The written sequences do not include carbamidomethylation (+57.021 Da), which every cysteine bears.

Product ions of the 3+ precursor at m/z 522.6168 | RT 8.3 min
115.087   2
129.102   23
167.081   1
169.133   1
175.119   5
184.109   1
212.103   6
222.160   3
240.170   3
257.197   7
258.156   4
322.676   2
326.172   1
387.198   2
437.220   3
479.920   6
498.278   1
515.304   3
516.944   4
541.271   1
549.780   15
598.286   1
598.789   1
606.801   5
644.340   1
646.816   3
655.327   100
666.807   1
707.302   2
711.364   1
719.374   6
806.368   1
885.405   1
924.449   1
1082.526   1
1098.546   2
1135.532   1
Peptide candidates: {"KKPNPVEEEPSRR": "99%"}
Calculated monoisotopic mass: 1564.8322 Da
Explained intensity: 93%
Order not shown by the fragments: P5-E7, P10-R12
Peak labels:
129.102 b2++
175.119 y1+
184.109 int PN-CO
212.103 int PN
240.170 b2-NH3+
257.197 b2+
258.156 y4++
322.676 y5++
326.172 int PVE
387.198 y6++
437.220 y11+++
479.920 y12+++
498.278 y4-NH3+
515.304 y4+
516.944 parent-NH3+++
541.271 y9-NH3++
549.780 y9++
598.286 y10-NH3++
598.789 y10-NH3++ isotope
606.801 y10++
644.340 y5+
646.816 y11-NH3++
655.327 y11++
719.374 y12++
885.405 y7-NH3+
1098.546 y9+

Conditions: Material from Homo sapiens was analysed. The sample: method: label-free. Protease: trypsin. Dissociation method: HCD.